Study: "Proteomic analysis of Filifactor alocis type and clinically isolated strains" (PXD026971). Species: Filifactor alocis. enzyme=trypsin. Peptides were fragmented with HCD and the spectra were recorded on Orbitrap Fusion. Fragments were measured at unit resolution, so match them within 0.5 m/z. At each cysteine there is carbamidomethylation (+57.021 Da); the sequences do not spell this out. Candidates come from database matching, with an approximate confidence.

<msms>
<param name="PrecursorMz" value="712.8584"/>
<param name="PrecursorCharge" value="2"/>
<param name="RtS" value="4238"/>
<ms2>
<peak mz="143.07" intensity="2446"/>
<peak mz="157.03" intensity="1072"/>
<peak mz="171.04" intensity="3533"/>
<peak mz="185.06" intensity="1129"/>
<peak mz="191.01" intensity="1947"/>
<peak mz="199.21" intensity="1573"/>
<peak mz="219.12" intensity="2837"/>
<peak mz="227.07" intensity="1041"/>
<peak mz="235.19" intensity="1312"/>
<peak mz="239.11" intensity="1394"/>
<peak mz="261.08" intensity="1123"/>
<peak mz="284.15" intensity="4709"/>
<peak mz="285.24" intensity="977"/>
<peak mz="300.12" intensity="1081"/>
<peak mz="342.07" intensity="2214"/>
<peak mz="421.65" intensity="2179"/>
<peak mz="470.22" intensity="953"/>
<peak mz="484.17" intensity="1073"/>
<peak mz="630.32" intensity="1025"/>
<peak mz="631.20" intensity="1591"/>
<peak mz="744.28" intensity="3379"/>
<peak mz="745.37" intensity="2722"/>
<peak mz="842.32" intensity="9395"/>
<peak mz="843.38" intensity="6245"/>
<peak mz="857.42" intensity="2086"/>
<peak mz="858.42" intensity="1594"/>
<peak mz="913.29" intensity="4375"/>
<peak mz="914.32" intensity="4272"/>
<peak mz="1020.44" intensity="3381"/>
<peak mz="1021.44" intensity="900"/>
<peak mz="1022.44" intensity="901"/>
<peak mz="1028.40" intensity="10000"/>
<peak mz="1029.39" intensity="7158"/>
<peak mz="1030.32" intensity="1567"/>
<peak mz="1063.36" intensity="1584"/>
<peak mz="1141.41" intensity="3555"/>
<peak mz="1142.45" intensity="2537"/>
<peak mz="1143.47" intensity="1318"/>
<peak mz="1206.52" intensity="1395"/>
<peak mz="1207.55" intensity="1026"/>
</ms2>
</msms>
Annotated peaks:
m/z 191.01: a_2
m/z 219.12: b_2
m/z 261.08: y_3
m/z 484.17: y_5-18
m/z 630.32: y_12-18^2
m/z 631.20: y_6
m/z 744.28: y_7
m/z 857.42: y_8
m/z 1020.44: y_9
m/z 1021.44: y_9 M+1
m/z 1206.52: y_11
m/z 1207.55: y_11 M+1
Top hit: M[+15.9949]AGEYIIEQLGGK (90%)
Modified residues: oxidation on M1
Matched intensity: 21%
Backbone bonds with an ion: 6 of 12
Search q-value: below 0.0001
Neutral mass: 1423.702 Da
Order not fixed by the main ion series: M1-A2, G3-E4, E8-L10, G11-K13